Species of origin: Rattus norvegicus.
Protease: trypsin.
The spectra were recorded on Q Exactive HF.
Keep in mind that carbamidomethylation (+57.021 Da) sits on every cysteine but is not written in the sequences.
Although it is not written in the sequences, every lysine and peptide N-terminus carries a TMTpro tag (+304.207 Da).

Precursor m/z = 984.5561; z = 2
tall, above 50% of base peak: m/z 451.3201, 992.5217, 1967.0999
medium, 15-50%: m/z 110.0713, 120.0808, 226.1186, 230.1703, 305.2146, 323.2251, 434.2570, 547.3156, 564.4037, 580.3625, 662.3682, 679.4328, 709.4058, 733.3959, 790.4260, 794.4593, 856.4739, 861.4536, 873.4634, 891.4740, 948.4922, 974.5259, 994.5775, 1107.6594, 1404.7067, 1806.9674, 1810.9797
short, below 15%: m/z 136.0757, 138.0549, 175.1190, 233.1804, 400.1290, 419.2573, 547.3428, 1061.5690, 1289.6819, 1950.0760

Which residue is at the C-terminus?
Lysine, symbol K.

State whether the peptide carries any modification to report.
Nope.

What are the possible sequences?
NQWQLSLDDLK
Probability correct: 0.99

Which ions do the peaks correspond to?
451.3201: y1; 861.4536: b4; 564.4037: y2; 994.5775: y6; 305.2146: whole tag; 1404.7067: b9; 733.3959: b3; 547.3156: b2; 679.4328: y3; 1107.6594: y7; 794.4593: y4; 1061.5690: b6; 1289.6819: b8; 419.2573: b1

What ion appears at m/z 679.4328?
That peak, m/z 679.4328, is y3: the last 3 residues (DLK), charge 1+.

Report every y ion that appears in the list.
y1, y2, y3, y4, y6 and y7.

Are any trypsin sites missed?
Missed sites: 0.

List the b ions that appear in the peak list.
b1, b2, b3, b4, b6, b8 and b9.